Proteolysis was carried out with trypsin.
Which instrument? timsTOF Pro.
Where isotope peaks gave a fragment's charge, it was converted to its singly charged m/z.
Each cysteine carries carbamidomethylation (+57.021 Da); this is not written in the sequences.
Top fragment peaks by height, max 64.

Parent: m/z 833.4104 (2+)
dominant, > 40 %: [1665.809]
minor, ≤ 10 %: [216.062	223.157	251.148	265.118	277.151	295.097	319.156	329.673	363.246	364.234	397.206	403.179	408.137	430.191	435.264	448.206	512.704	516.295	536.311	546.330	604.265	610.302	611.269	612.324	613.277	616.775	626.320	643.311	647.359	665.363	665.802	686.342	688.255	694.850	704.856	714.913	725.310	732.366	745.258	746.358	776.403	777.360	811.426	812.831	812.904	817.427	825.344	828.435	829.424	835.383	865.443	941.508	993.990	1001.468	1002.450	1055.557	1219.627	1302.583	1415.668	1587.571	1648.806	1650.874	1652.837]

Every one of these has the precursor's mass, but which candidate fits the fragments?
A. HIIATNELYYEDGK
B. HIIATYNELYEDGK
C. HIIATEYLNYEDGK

Option C.

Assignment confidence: 0.99
Marked peaks:
ion	m/z
a2	223.157
b2	251.148
y3	319.156
b3	364.234
internal YED	408.137
y4-H2O	430.191
b4	435.264
y4	448.206
b5	536.311
y5	611.269
b6-H2O	647.359
b6	665.363
y6	725.310
b7	828.435
b8	941.508
y8	1001.468
b9	1055.557
y11	1302.583
y12	1415.668
p	1665.809